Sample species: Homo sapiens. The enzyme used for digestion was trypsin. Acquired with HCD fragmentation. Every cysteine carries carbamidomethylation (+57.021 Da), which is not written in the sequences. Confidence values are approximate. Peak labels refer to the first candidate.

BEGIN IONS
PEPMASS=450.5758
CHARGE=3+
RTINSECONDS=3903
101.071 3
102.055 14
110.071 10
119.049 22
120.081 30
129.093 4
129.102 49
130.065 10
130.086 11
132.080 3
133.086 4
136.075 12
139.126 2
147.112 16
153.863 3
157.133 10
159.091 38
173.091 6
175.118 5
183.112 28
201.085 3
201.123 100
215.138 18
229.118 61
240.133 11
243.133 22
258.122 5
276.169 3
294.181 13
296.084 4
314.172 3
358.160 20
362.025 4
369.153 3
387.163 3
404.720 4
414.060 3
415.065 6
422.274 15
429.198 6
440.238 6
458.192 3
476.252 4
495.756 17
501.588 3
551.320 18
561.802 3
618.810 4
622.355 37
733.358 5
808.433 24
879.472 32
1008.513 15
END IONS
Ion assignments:
* 102.055 = imm. E
* 120.081 = imm. F
* 129.102 = y1-H2O
* 130.086 = y1-NH3
* 147.112 = y1
* 159.091 = imm. W
* 173.091 = EA-CO internal
* 201.085 = EA internal
* 201.123 = a2
* 215.138 = LE-CO internal
* 229.118 = b2
* 243.133 = LE internal
* 258.122 = AW internal
* 276.169 = y2-H2O
* 294.181 = y2
* 314.172 = LEA internal
* 358.160 = DLE internal
* 369.153 = EAW-H2O internal
* 387.163 = EAW internal
* 404.720 = y6 2+
* 422.274 = y3
* 429.198 = DLEA internal
* 440.238 = y7 2+
* 476.252 = AEKF internal
* 495.756 = y8-H2O 2+
* 551.320 = y4
* 618.810 = y10 2+
* 622.355 = y5
* 808.433 = y6
* 879.472 = y7
* 1008.513 = y8
Suggested sequence: LDLEAWAEKFK (99%)
Formula: C64H96N14O18
Precursor mass error: +2.1 ppm
Matched intensity: 79%
Organism: Homo sapiens
Stretches of unproven order: none